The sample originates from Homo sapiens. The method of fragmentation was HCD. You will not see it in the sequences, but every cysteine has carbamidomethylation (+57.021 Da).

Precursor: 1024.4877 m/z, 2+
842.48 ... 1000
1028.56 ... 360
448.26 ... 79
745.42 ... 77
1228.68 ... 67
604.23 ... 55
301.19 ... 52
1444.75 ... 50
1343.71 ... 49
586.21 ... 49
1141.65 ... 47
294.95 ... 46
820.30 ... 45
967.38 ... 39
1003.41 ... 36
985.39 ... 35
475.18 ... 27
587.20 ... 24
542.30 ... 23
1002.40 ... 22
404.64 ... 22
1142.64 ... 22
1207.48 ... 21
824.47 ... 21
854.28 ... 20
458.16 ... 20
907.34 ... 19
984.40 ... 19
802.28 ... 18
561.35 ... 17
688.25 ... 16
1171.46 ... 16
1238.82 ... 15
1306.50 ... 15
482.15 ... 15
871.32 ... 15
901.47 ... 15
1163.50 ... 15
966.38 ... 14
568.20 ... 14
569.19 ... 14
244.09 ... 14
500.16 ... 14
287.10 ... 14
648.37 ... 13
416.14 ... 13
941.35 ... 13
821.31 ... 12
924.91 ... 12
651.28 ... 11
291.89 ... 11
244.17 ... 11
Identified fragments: 244.09: internal NE, 244.17: y2, 287.10: internal DGN, 301.19: y3, 448.26: y4, 458.16: b5-NH3, 475.18: b5, 542.30: internal PPSIF, 561.35: y5, 586.21: b6-H2O, 587.20: b6-NH3, 604.23: b6, 648.37: y6, 688.25: b7-NH3, 745.42: y7, 802.28: b8-H2O, 820.30: b8, 824.47: y8-H2O, 842.48: y8, 907.34: b9, 1002.40: b10-H2O, 1028.56: y9, 1141.65: y10, 1228.68: y11, 1343.71: y12, 1444.75: y13
Candidates, best first:
* STDGNETDSIWPPSIFGPK (0.99)
Monoisotopic mass: 2046.9535 Da; Backbone bonds with an ion: 13 of 18; Organism: Homo sapiens; Precursor neutral mass: 2046.961 Da